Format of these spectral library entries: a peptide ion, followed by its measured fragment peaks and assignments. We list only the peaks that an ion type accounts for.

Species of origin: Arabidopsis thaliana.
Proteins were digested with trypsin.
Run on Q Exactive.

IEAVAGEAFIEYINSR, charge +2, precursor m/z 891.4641
* (1369.679) 1000 <y12>
* (1298.641) 795 <y11>
* (1041.537) 302 <y8>
* (1112.569) 235 <y9>
* (1241.622) 202 <y10>
* (781.392) 148 <y6>
* (652.342) 83 <y5>
* (1539.765) 79 <y14>
* (894.468) 54 <y7>
* (489.278) 44 <y4>
Estimated confidence: 99%